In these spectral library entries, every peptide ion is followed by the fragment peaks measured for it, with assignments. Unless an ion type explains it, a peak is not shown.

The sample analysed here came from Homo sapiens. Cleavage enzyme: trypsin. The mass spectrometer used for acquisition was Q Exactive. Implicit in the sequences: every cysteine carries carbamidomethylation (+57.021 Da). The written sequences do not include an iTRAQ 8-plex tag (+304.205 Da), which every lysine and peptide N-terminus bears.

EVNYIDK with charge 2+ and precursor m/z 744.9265
[136.075,14] immonium Y
[305.208,26] whole tag
[406.256,9] a1
[434.252,100] b1
[451.314,48] y1
[505.325,10] a2
[533.321,27] b2
[566.340,23] y2
[647.365,44] b3
[679.424,8] y3
[810.428,28] b4
[842.488,3] y4
[923.506,8] b5
[939.498,3] y5-NH3
[956.525,7] y5
[1038.544,25] b6
[1055.587,10] y6
Certainty: secure, 99%

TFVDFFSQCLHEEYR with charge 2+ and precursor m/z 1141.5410
[101.071,10] immonium Q
[110.072,100] immonium H
[112.087,11] immonium R-NH3
[136.076,15] immonium Y
[175.119,69] y1
[338.182,69] y2
[406.254,73] b1
[467.225,34] y3
[525.330,37] a2
[535.315,28] b2-H2O
[553.327,59] b2
[596.270,13] y4
[652.394,32] b3
[733.326,35] y5
[767.422,82] b4
[846.415,12] y6
[914.489,11] b5
[1006.440,13] y7
[1221.524,34] y9
[1368.601,30] y10
[1515.656,51] y11
[1630.680,27] y12
[1729.750,10] y13
[1876.811,27] y14
Certainty: secure, 99%